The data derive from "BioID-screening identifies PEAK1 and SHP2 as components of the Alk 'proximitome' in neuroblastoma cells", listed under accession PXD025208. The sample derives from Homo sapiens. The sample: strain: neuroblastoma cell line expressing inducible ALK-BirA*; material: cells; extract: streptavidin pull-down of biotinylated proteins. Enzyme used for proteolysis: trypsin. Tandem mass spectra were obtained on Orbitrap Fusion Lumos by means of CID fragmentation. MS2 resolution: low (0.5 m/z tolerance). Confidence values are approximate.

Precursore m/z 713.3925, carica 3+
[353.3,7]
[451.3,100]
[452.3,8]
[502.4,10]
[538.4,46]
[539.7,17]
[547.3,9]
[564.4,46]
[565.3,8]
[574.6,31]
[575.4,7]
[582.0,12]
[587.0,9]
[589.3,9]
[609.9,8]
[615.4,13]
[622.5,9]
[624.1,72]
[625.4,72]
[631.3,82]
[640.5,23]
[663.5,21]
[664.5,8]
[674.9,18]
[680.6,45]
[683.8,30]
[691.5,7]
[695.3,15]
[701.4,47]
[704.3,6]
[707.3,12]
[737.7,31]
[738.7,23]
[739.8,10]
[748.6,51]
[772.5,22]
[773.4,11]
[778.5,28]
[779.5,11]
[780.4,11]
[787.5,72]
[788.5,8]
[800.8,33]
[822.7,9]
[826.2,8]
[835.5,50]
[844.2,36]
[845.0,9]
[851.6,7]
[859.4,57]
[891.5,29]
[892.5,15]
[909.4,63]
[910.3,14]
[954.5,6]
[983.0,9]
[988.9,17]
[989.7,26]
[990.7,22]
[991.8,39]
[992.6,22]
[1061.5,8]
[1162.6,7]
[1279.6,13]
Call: [+304.2071]-IGSFAEPSSVSFSSK[+304.2071], probability 99%
Mods: a TMTpro tag on the N-terminus and a TMTpro tag on K15
Elemental formula: C84[13C]14H154N18[15N]4O30
Monoisotopic mass: 2137.1552 Da
Mass error: +0.2 ppm
Matched intensity: 52%
Backbone bonds with an ion: 7 of 14
Protein match: Histone-lysine N-methyltransferase 2A (KMT2A, Q03164)
Organism: Homo sapiens
Measured neutral mass: 2137.156 Da
Order not shown by the fragments: I1-E6, P7-S8, S9-V10
Peak labels:
y_1: 451.3
y_3: 625.4
y_4: 772.5
y_5: 859.4
y_9++: 615.4
b_6: 909.4
b_8++: 547.3
b_10: 1279.6
b_10++: 640.5
b_11++: 683.8
b_13++: 800.8
b_14++: 844.2
b_4-H2O: 691.5
b_6-H2O: 891.5
b_9-H2O: 1162.6
b_9-H2O++: 582.0
b_10-H2O++: 631.3
b_11-H2O++: 674.9
b_12-H2O++: 748.6
b_14-H2O++: 835.5
y_2 or b_8-H2O++: 538.4
y_1 isotope: 452.3
y_4 isotope: 773.4
b_6-H2O isotope: 892.5
b_6 isotope: 910.3